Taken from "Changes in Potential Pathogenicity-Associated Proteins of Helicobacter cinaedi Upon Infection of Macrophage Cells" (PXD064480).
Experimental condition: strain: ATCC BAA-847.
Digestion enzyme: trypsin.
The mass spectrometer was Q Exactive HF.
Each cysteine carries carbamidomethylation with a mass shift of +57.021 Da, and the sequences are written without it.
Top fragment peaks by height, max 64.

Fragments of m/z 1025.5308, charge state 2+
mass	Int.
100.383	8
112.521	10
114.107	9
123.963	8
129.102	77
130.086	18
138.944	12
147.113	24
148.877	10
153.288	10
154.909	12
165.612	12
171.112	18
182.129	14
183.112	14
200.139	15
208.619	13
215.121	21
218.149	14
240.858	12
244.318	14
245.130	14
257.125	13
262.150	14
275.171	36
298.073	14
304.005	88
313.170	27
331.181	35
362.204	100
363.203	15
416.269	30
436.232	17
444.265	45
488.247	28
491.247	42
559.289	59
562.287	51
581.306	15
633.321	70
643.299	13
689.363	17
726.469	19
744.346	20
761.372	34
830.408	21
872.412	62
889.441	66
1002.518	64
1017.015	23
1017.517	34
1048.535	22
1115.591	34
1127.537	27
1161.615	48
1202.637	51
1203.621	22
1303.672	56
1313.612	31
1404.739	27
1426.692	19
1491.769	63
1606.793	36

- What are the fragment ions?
  y1 +K	147.113
y2 +A	218.149
y3 +G	275.171
y4 +S	362.204
y5 +E	491.247
y6 +A	562.287
y7 +A	633.321
y8 +Q	761.372
y9 +Q	889.441
y10 +I	1002.518
y11 +L	1115.591
y12 +S	1202.637
y13 +T	1303.672
y14 +T	1404.739
y15 +S	1491.769
y16 +D	1606.793
b2 +KA	200.139
b3 +M	331.181
b4 +L	444.265
b5 +D	559.289
b10	1048.535
b11 +I	1161.615
b11^2	581.306
y1-18	129.102
y1-17	130.086
y8-17	744.346
y9-17	872.412
b2-18	182.129
b2-17	183.112
b3-18	313.170
b8-18	830.408
a4	416.269
prec-17^2	1017.015
int. ML	245.130
int. QQ	257.125
prec-17^2+i	1017.517

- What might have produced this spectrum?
  - KAMLDSTTSLIQQAAESGAK (99%)

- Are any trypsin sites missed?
  Count: 1. Location: after K1.